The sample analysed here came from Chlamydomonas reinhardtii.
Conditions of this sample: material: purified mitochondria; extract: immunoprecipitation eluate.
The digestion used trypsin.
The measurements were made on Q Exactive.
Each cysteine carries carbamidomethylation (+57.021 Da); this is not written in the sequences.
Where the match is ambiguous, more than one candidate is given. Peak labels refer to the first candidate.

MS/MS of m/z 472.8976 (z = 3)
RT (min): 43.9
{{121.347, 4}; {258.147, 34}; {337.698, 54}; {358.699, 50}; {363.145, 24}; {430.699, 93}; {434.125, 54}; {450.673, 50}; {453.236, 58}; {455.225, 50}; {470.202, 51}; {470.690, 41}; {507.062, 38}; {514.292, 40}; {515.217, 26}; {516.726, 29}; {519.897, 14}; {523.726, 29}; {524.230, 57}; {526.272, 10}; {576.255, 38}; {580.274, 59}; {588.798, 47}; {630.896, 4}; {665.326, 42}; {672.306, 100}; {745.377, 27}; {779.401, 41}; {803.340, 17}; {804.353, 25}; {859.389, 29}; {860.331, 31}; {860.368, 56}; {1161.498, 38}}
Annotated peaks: 672.306 = y6; 803.340 = y7; 860.368 = y8; 523.726 = y9++; 580.274 = y10++; 665.326 = y12++; 258.147 = b3; 745.377 = b7; 515.217 = y9-NH3++
Suggested sequence: SGLLWGMSDSAHR, 0.99
Mass error: +6.6 ppm
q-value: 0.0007
Source protein: NADH:ubiquinone oxidoreductase 20,9 kD-like subunit (CHLRE_06g267200v5, Q6UP28)
Protein positions: 85-97
Protein's organism: Chlamydomonas reinhardtii
Order not fixed by the main ion series: G2-L3, S8-R13